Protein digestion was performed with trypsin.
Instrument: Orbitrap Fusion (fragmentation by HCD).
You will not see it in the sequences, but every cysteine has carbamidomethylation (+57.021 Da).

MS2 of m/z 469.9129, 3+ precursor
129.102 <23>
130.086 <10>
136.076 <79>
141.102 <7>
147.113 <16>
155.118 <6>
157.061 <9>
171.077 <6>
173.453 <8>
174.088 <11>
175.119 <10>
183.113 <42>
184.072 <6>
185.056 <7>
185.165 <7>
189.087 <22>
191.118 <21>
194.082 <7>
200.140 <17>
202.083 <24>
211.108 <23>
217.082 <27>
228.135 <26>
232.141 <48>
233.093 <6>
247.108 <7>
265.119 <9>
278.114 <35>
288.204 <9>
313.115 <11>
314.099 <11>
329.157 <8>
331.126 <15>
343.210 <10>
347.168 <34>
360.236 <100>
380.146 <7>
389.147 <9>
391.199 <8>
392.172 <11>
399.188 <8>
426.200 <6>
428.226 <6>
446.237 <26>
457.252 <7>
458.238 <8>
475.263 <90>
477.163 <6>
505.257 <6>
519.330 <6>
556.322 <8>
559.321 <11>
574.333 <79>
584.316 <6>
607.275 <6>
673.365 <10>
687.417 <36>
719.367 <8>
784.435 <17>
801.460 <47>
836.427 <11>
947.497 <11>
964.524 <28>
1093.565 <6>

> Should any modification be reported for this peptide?
Negative.

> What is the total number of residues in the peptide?
The peptide is 12 residues long.

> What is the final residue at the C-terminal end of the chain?
Lysine, i.e. K.

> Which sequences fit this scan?
1. LNSEYNLVDGRK, probability 0.99

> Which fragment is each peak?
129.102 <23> y1-H2O
130.086 <10> y1-NH3
136.076 <79> Imm-Y
141.102 <7> none
147.113 <16> y1
155.118 <6> none
157.061 <9> none
171.077 <6> none
173.453 <8> none
174.088 <11> int. NS-CO
175.119 <10> none
183.113 <42> none
184.072 <6> int. NS-H2O
185.056 <7> none
185.165 <7> none
189.087 <22> int. SE-CO
191.118 <21> none
194.082 <7> none
200.140 <17> a2
202.083 <24> int. NS
211.108 <23> b2-NH3
217.082 <27> int. SE
228.135 <26> b2
232.141 <48> none
233.093 <6> none
247.108 <7> none
265.119 <9> none
278.114 <35> int. YN
288.204 <9> none
313.115 <11> int. NSE-H2O
314.099 <11> none
329.157 <8> int. DGR
331.126 <15> int. NSE
343.210 <10> y3-NH3
347.168 <34> none
360.236 <100> y3
380.146 <7> int. SEY
389.147 <9> none
391.199 <8> int. YNL
392.172 <11> none
399.188 <8> none
426.200 <6> b4-H2O
428.226 <6> int. VDGR
446.237 <26> none
457.252 <7> y4-H2O
458.238 <8> y4-NH3
475.263 <90> y4
477.163 <6> none
505.257 <6> none
519.330 <6> none
556.322 <8> y5-H2O
559.321 <11> none
574.333 <79> y5
584.316 <6> none
607.275 <6> b5
673.365 <10> none
687.417 <36> y6
719.367 <8> none
784.435 <17> y7-NH3
801.460 <47> y7
836.427 <11> none
947.497 <11> y8-NH3
964.524 <28> y8
1093.565 <6> y9

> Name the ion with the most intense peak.
The signal at m/z 360.236 is annotated y3: the last 3 residues (GRK), charge 1+.

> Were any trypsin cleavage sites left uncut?
1, after R11.